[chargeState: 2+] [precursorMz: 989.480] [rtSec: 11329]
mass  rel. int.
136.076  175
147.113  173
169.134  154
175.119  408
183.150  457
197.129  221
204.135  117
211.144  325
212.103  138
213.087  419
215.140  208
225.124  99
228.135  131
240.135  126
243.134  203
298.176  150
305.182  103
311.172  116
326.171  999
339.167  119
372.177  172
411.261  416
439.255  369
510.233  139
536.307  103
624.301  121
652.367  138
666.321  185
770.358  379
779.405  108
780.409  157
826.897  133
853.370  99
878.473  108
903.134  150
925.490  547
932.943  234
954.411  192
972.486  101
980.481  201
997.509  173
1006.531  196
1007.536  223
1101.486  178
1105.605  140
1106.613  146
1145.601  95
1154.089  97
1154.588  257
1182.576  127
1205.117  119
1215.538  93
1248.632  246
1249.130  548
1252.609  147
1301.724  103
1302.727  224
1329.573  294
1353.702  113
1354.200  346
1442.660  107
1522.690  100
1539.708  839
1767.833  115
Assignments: [(147.11, "y1 +K"), (204.14, "y2 +G"), (305.18, "y3 +T"), (624.30, "y5 +W[+31.9898]T"), (853.37, "y7 +ND"), (954.41, "y8 +T"), (1101.49, "y9 +F"), (1215.54, "y10 +N"), (1329.57, "y11 +N"), (1442.66, "y12 +I"), (1539.71, "y13 +P"), (770.36, "y13^2"), (826.90, "y14^2 +L"), (1767.83, "y15 +D"), (932.94, "y16^2 +P"), (211.14, "b2 +IP"), (326.17, "b3 +D"), (439.26, "b4 +L"), (536.31, "b5 +P"), (1522.69, "y13-NH3"), (1006.53, "b9-H2O"), (183.15, "a2"), (298.18, "a3"), (411.26, "a4"), (980.48, "parent-H2O^2"), (213.09, "internal PD"), (228.14, "internal IN"), (1007.54, "b9-H2O iso1")]
Peptide call: IPDLPINNFTNDW[+31.9898]TTGK [highly likely]
Modifications: dioxidation on W13
Calculated monoisotopic mass: 1976.9480 Da
Explained intensity: 52%
Backbone bonds with an ion: 14 of 16
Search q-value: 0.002
Species: Drosophila melanogaster
Stretches of unproven order: N11-D12, W13-T14

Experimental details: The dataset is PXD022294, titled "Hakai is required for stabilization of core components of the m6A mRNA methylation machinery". The origin of the sample is Drosophila melanogaster. Conditions of this sample: strain: S2R+; material: cells; genotype: control knockdown (lacZ dsRNA). The sample was digested using trypsin. Fragmentation: HCD; instrument: Q Exactive Plus.